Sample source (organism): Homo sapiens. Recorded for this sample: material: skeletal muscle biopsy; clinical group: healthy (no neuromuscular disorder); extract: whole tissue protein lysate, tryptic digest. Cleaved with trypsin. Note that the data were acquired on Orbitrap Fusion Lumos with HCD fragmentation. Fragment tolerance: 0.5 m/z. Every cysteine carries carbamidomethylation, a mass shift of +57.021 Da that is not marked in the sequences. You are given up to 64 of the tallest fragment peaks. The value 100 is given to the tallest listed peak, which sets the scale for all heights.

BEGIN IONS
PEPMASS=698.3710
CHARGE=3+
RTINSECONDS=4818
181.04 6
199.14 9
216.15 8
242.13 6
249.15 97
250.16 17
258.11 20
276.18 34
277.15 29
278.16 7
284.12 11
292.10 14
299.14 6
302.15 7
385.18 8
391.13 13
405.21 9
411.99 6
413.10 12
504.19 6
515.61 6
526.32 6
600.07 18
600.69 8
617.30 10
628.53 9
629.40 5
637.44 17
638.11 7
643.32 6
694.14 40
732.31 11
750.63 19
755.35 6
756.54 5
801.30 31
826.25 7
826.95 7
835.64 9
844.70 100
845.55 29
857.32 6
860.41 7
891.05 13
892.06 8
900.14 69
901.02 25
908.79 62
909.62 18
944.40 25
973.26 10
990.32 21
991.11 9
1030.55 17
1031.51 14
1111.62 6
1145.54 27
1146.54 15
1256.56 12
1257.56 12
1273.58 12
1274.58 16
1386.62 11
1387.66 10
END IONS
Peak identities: 276.18 = y2, 391.13 = y3, 504.19 = y4, 617.30 = y5, 732.31 = y6, 860.41 = y7, 1030.55 = y9, 1145.54 = y10, 1274.58 = y11, 638.11 = y11²⁺, 694.14 = y12²⁺, 801.30 = y14²⁺, 844.70 = y15²⁺, 908.79 = y16²⁺, 990.32 = y17²⁺, 405.21 = b3, 258.11 = y2-H2O, 1256.56 = y11-H2O, 900.14 = y16-H2O²⁺, 249.15 = a2, 1031.51 = y9 iso1, 1146.54 = y10 iso1, 1257.56 = y11-H2O iso1
Best candidate: LYQSTLLQ(deam)DGLKDLLDEK - 0.80; alternatively other - 0.20